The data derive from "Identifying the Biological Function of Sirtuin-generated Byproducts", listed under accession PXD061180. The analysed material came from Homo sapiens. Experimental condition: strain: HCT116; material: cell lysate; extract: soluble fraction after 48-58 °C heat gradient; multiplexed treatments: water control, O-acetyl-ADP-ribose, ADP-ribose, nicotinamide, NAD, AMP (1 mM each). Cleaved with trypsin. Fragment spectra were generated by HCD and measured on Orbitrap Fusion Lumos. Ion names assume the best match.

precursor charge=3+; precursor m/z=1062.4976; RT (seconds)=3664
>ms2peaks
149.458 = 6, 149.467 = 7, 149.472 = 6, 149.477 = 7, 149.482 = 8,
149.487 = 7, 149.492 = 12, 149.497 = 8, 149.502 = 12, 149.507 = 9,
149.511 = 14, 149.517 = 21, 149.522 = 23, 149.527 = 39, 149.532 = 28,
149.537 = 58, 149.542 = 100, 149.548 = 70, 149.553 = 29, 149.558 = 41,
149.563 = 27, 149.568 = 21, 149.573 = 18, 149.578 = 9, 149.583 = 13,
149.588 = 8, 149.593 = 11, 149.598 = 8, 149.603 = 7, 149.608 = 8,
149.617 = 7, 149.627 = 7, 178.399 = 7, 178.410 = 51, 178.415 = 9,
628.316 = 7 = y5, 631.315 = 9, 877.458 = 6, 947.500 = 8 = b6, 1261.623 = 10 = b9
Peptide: [+304.2071]-VGEELDEQGIM[+15.9949]LDAFAQEM[+15.9949]DHTQSR (low)